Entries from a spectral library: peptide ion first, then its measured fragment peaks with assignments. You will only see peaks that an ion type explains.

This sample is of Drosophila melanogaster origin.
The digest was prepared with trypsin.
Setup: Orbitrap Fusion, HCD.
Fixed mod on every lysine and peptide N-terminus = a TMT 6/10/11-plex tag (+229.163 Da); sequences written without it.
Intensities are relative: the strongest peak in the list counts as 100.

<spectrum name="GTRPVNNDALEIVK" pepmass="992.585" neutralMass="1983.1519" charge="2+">
<m_z>1510.825 1509.821 1441.829 1440.826 1397.741 1396.738 1380.715 1379.714 1369.745 1368.745 1137.584 1083.574 1066.548 984.573 984.073 983.579 901.592 830.555 755.916 755.415 723.435 717.471 699.374 698.873 634.853 634.352 588.428 577.809 544.341 542.291 527.314 475.344 388.239 376.276 287.192 230.170</m_z>
<h>9 7 11 10 32 25 12 10 13 10 7 88 24 64 46 8 39 8 10 10 8 15 40 32 10 9 28 7 30 14 20 49 7 100 6 99</h>
<assignment>"b12 M+1" "b12" "y11 M+1" "y11" "b11 M+1" "b11" "b11-17 M+1" "b11-17" "a11 M+1" "a11" "b9-17" "b8" "b8-17" "parent-17(2+) M+1" "parent-17(2+)" "parent-18(2+)" "y6" "y5" "b12(2+) M+1" "b12(2+)" "b5-17" "y4" "b11(2+) M+1" "b11(2+)" "b10(2+) M+1" "b10(2+)" "y3" "b9(2+)" "b3" "b8(2+)" "b3-17" "y2" "b2" "y1" "b1" "whole tag"</assignment>
</spectrum>
Match confidence: 99%